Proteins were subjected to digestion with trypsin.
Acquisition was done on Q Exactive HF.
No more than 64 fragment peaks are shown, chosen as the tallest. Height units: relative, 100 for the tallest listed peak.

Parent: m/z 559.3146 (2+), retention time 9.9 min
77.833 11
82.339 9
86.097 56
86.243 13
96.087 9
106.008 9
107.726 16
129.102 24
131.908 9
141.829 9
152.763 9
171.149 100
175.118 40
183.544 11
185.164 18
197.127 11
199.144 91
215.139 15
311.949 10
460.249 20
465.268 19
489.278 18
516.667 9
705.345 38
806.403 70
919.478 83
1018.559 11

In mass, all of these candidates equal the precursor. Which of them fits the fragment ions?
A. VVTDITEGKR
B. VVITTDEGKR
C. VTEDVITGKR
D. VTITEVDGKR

B = VVITTDEGKR.

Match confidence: high
Fragment assignments: 86.097 = immonium L/I; 171.149 = a2+; 175.118 = y1+; 197.127 = internal-IT-H2O; 199.144 = b2+; 215.139 = internal-IT; 460.249 = y8++; 489.278 = y4+; 705.345 = y6+; 806.403 = y7+; 919.478 = y8+; 1018.559 = y9+